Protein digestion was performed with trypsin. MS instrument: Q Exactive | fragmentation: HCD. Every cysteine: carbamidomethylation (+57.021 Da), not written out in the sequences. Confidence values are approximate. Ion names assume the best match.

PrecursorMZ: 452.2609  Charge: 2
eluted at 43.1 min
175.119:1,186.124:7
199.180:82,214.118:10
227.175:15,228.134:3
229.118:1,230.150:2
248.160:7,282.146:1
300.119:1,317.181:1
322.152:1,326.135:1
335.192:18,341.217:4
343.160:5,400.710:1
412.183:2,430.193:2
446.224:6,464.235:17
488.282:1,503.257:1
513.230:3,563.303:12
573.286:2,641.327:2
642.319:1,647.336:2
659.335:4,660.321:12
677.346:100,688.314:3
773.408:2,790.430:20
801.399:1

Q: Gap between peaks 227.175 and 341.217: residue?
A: Observed difference: 114.042. Matching residue: asparagine (N). Residue mass: 114.043.

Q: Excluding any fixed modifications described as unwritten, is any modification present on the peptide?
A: No.

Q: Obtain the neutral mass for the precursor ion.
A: The value is 902.507 Da, the product of (m/z − 1.00728) and 2.

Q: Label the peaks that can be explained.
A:
677.346  y6
199.180  a2
790.430  y7
335.192  y3
464.235  y4
227.175  b2
563.303  y5
660.321  y6-NH3
214.118  int. NV
186.124  int. NV-CO
248.160  y2
446.224  y4-H2O
343.160  int. NVE
659.335  y6-H2O
341.217  b3
228.134  int. IN
430.193  int. NVES
230.150  y2-H2O
773.408  y7-NH3
229.118  int. VE
317.181  y3-H2O

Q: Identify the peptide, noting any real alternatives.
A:
1) LINVESTK (very high)

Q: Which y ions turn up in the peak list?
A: y2, y3, y4, y5, y6 and y7.

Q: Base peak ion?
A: It is y6 at m/z 677.346: the last 6 residues (NVESTK), charge 1+.

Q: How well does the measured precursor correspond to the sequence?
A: The m/z calculates to 452.2609, so the error is -0.1 ppm.